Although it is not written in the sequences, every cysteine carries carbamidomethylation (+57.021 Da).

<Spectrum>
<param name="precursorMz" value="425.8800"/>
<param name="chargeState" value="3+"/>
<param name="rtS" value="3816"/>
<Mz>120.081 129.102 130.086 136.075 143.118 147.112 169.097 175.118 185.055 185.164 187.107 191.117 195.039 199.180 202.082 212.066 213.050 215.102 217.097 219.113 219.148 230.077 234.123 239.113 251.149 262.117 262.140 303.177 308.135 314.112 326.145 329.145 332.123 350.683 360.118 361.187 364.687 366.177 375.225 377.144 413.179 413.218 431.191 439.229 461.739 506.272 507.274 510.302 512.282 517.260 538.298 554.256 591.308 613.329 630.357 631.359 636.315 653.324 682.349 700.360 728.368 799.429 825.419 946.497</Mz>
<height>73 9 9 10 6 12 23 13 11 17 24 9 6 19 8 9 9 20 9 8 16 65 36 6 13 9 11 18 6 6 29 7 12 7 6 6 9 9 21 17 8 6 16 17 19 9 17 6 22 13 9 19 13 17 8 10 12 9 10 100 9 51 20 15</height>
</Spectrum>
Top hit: VDNFVSTHLDK via the M+1 peak (strong)
Mods: none
Elemental formula: C56H87N15O19
Explained intensity: 47%
Cleavages seen: 9 of 10
Protein match: Biorientation of chromosomes in cell division protein 1 (BOD1, Q96IK1)
Residues: 89-99
Protein's organism: Homo sapiens
Neutral mass: 1274.618 Da (M+1 peak)
Residues whose order the peaks leave open: V1-D2
Ion assignments:
mz,ion
120.081,F immonium
129.102,y1-H2O
130.086,y1-NH3
147.112,y1
187.107,a2
215.102,b2
262.140,y2
308.135,int. STH-H2O
326.145,int. STH
329.145,b3
350.683,y6++
361.187,int. NFV
366.177,int. HLD
375.225,y3
377.144,int. DNF
439.229,int. STHL
512.282,y4
613.329,y5
682.349,y6-H2O
700.360,y6
799.429,y7
946.497,y8

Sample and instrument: The material is from Homo sapiens. Recorded for this sample: run type: fraction series; strain: HEK293; material: cells; dose: 250 µg peptide; fraction: 04. Digestion of the proteins employed trypsin. The peptide ions were fragmented by HCD.